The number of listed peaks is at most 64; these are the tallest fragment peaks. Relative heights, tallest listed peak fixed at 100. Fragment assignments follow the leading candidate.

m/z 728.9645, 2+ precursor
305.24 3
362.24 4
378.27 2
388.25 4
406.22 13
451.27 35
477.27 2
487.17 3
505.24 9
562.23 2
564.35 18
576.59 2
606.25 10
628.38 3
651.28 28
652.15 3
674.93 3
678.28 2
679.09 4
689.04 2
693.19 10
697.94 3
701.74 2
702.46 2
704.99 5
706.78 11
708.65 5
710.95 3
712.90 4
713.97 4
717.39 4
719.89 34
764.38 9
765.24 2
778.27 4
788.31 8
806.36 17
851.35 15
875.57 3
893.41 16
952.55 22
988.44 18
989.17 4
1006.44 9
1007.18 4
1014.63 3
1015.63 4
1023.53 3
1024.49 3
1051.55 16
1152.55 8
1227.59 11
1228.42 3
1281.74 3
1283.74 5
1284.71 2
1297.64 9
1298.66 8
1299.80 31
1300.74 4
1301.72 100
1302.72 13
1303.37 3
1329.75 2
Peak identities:
451.27 → y1 +K(+304.21)
564.35 → y2 +I
651.28 → y3 +S
764.38 → y4 +L
851.35 → y5 +S
952.55 → y6 +T
1051.55 → y7 +V
406.22 → b1 +(+304.21)-T
505.24 → b2 +V
606.25 → b3 +T
693.19 → b4 +S
806.36 → b5 +L
893.41 → b6 +S
1006.44 → b7 +I
487.17 → b2-H2O
788.31 → b5-H2O
988.44 → b7-H2O
378.27 → a1
477.27 → a2
719.89 → precursor-H2O++
652.15 → y3 M+1
765.24 → y4 M+1
Top candidate: (+304.21)-TVTSLSIK(+304.21)
Conf.: 99%
Error: -0.9 ppm
Matched intensity: 50%
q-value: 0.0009
Protein match: Titin (TTN, Q8WZ42)
Taxon: Homo sapiens

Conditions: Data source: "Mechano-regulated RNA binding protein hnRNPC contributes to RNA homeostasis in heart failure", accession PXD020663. This one is from Homo sapiens. Enzyme used for proteolysis: trypsin. Mass spectrometer Orbitrap Fusion Lumos, fragmentation CID. The fragment scans are low resolution (about ±0.5 m/z).